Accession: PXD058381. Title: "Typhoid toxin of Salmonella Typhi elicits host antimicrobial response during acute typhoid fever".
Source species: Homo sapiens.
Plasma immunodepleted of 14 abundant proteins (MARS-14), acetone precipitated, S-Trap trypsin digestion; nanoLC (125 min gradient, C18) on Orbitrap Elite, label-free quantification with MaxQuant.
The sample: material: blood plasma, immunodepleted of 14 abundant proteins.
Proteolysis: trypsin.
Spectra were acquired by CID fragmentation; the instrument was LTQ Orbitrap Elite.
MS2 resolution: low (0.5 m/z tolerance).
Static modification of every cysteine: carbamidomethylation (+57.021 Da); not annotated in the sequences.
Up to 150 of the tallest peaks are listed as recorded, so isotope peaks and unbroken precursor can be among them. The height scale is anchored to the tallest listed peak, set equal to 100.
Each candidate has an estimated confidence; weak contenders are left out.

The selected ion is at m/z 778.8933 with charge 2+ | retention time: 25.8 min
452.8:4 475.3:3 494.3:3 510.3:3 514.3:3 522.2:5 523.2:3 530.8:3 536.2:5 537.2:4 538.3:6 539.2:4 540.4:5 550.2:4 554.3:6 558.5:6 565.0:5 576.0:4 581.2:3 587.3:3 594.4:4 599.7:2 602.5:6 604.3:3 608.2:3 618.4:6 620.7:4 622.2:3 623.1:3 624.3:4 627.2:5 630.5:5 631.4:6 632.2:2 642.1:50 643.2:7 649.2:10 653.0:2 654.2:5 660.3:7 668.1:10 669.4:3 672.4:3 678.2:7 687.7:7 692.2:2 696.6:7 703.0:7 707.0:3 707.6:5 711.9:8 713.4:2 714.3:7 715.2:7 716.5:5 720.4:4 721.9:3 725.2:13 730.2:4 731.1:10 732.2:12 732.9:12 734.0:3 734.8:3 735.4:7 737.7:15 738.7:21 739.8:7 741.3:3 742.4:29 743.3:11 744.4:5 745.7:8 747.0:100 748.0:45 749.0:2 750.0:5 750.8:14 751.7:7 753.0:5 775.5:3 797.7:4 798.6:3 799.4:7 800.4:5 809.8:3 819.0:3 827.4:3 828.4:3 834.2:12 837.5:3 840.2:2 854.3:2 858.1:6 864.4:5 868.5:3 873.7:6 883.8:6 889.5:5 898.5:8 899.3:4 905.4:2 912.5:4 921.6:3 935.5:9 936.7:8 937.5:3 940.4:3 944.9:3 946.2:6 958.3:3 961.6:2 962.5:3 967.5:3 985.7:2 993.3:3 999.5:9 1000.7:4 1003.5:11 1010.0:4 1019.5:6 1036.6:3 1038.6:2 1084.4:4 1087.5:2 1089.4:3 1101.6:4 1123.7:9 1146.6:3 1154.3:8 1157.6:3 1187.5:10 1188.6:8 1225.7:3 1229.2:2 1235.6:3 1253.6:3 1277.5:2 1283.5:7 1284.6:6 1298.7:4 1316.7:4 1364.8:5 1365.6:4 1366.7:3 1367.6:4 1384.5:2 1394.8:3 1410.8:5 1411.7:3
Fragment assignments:
- 554.3: y4
- 668.1: y5 +N
- 799.4: y6 +M
- 898.5: y7 +V
- 999.5: y8 +T
- 1187.5: y10 +ST
- 889.5: b8
- 1003.5: b9 +N
- 536.2: y4-H2O
- 540.4: b5-H2O
- 800.4: y6 13C
- 899.3: y7 13C
- 1188.6: y10 13C
Proposed peptides:
1. KLQSTTVMNPYM[Oxidation]K (0.98)
Modified residues: oxidation on M12
Formula: C67H113N17O21S2
Share of listed intensity explained: 10%
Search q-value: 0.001
Source protein: Apolipoprotein B-100 (APOB, P04114)
Residues: 4541-4553
Protein's organism: Homo sapiens
Order not fixed by the main ion series: K1-Q3, S4-T5, P10-K13